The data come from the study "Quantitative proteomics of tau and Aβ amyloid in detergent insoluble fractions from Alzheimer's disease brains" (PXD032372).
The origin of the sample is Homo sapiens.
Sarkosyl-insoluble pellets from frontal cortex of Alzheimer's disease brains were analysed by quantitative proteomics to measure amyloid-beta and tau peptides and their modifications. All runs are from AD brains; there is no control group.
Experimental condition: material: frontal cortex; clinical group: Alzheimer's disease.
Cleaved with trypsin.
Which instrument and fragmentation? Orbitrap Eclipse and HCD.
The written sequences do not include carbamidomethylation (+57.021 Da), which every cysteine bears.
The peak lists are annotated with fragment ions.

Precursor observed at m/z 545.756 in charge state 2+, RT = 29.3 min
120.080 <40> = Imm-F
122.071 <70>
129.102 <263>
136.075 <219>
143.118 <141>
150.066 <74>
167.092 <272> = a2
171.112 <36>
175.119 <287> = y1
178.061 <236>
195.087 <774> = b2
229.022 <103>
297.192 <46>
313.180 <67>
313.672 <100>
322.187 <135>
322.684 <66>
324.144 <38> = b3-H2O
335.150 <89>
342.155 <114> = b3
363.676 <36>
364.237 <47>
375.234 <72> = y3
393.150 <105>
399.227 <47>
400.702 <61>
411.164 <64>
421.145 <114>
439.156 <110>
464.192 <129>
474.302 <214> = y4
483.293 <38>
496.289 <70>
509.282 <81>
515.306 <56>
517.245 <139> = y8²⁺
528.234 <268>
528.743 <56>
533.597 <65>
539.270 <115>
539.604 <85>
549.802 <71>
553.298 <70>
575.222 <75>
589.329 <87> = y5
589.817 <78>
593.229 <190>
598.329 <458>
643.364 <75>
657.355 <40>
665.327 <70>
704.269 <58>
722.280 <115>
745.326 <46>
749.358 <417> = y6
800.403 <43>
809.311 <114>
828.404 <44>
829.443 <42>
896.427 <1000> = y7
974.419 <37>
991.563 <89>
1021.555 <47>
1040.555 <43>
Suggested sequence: GHFCDVTVR (99%)
Modified residues: only the fixed ones
Monoisotopic mass: 1089.5026 Da
Intensity explained: 41%
Bonds covered: 7 of 8
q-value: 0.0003
Residues the ladder does not order: T7-V8
Likely also present: IIHEDGYSEEECR, 3+, precursor 546.23. Ions: y2 335.150, y3 464.192, y4 593.229, b6 665.327, y5 722.280, y6 809.311